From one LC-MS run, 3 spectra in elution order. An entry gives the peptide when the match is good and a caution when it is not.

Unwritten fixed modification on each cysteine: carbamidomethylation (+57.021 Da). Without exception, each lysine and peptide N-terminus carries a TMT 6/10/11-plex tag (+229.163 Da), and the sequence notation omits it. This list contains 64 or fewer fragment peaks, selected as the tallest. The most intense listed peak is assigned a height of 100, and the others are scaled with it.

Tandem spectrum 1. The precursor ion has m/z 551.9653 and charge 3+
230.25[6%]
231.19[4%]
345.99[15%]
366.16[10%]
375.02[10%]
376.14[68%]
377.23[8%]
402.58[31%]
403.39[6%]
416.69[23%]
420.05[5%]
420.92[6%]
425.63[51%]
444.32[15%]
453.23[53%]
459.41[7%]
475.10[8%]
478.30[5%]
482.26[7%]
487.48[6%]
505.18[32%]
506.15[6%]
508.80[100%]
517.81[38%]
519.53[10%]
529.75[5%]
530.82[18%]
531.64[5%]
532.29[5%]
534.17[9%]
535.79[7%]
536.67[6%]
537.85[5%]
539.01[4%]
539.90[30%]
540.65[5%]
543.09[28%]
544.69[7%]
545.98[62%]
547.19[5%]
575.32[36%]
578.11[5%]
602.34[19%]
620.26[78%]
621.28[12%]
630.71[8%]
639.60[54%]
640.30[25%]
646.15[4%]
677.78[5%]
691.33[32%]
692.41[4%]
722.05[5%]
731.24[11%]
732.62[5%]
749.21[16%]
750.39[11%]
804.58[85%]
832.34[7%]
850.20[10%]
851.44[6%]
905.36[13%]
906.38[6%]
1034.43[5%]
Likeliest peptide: CTSIITEDEK
P(correct): 99%
Modified residues: only the fixed ones
Formula: C64[13C]8H122N14[15N]2O25S
Error: +2.6 ppm
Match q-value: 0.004
Protein's organism: Mus musculus
Peptide ends: one end was not made by the enzyme
Identified fragments: 376.14: y1 | 505.18: y2 | 620.26: y3 | 749.21: y4 | 375.02: y4++ | 850.20: y5 | 425.63: y5++ | 482.26: y6++ | 578.11: b3 | 691.33: b4 | 402.58: b5++ | 905.36: b6 | 453.23: b6++ | 1034.43: b7 | 517.81: b7++ | 575.32: b8++ | 639.60: b9++ | 731.24: y4-H2O | 832.34: y5-H2O | 416.69: y5-H2O++ | 444.32: b6-H2O++ | 508.80: b7-H2O++ | 630.71: b9-H2O++ | 545.98: parent-H2O+++ | 377.23: y1 iso1 | 506.15: y2 iso1 | 621.28: y3 iso1 | 692.41: b4 iso1 | 906.38: b6 iso1

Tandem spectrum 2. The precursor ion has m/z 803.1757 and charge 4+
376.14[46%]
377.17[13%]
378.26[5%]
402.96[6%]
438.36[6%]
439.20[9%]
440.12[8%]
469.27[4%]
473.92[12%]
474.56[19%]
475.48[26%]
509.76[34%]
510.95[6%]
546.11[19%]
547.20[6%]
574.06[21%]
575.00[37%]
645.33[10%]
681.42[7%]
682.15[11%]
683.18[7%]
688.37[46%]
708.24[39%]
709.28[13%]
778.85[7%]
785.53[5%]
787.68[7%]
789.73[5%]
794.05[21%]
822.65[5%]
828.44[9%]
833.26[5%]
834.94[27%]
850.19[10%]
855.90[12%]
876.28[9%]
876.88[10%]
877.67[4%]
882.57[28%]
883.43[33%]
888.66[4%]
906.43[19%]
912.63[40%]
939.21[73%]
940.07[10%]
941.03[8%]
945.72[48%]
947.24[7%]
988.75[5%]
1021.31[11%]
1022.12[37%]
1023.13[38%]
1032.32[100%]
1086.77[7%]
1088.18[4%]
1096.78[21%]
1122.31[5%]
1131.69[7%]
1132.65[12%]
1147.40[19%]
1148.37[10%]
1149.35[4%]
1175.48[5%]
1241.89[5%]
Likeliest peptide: APAPAAPAAAEPQAEAPAAAASSEQSVAVK with a sodium ion in place of a proton (+21.982 Da) (unlocalised)
P(correct): 40%
Alternatives: other, probability 60%
Identified fragments: 376.14: y1 | 546.11: y3 | 645.33: y4 | 1032.32: y19++ | 1096.78: y20++ | 469.27: b3 | 708.24: b6 | 876.28: b8 | 947.24: b9 | 509.76: b10++ | 1147.40: b11 | 906.43: b18++ | 1175.48: b24++ | 377.17: y1 iso1 | 547.20: y3 iso1 | 709.28: b6 iso1 | 1148.37: b11 iso1

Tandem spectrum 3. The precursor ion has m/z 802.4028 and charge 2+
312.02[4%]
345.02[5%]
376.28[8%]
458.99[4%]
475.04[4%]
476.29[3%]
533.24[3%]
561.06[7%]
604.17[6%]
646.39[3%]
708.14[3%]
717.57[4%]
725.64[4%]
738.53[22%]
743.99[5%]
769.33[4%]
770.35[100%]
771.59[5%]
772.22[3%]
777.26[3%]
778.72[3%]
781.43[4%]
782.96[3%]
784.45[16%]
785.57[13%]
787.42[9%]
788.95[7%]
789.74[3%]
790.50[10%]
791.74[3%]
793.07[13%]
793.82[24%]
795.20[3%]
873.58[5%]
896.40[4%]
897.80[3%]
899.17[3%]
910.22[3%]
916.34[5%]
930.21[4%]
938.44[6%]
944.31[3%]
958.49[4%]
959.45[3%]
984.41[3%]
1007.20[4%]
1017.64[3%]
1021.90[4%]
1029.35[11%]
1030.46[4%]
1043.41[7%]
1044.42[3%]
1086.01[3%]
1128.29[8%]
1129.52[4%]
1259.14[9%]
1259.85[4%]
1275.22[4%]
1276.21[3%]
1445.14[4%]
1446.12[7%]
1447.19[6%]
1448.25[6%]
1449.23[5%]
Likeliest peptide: DSQ[Deamidated]FSYAVFGPR
P(correct): 95%
Modified residues: deamidation on Q3
Formula: C71[13C]4H107N16[15N]O22
Error: +1.8 ppm
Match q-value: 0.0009
Protein's organism: Mus musculus
Identified fragments: 896.40: y8 | 1043.41: y9 | 1259.14: y11 | 345.02: b1 | 561.06: b3 | 708.14: b4 | 795.20: b5 | 1029.35: b7 | 1128.29: b8 | 312.02: y3-NH3 | 458.99: y4-NH3 | 777.26: b5-H2O | 533.24: a3 | 793.07: parent-H2O++ | 1030.46: b7 iso1 | 1044.42: y9 iso1

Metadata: Organisms in this study: Homo sapiens and Mus musculus. Digestion protease: trypsin. Precursor fragmentation: CID. Fragments were measured at unit resolution, so match them within 0.5 m/z.